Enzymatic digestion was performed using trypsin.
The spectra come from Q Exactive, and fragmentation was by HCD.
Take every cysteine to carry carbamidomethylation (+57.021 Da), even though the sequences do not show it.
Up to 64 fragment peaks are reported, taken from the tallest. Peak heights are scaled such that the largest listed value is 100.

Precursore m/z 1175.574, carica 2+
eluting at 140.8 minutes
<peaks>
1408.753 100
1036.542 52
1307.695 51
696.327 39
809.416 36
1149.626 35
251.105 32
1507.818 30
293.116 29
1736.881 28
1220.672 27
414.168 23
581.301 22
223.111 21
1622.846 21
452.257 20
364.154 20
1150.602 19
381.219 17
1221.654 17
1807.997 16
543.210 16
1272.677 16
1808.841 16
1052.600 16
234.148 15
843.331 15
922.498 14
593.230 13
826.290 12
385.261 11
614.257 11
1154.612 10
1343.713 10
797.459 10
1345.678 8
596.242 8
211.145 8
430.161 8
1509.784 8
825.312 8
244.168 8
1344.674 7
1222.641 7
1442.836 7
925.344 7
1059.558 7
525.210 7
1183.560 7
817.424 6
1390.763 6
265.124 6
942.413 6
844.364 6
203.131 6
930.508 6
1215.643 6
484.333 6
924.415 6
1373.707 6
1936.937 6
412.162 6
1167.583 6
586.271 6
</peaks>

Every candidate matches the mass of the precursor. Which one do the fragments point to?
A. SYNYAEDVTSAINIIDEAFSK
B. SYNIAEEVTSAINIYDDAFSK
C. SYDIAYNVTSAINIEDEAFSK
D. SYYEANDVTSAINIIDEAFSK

D. b and y ion matches: 16 for A, 4 for B, 6 for C and 21 for D.

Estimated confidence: 99%
Annotation: y13 at 1408.753; y9 at 1036.542; y12 at 1307.695; y6 at 696.327; y7 at 809.416; y10 at 1149.626; b2 at 251.105; y14 at 1507.818; int(YE) at 293.116; y16 at 1736.881; y11 at 1220.672; b3 at 414.168; y5 at 581.301; a2 at 223.111; y15 at 1622.846; y4 at 452.257; int(YEA) at 364.154; y3 at 381.219; b4 at 543.210; y2 at 234.148; b7 at 843.331; y8 at 922.498; b7-NH3 at 826.290; b5 at 614.257; b5-H2O at 596.242; int(EAND) at 430.161; b7-H2O at 825.312; b4-H2O at 525.210; y13-H2O at 1390.763; int(YE-CO) at 265.124; b8 at 942.413; y18 at 1936.937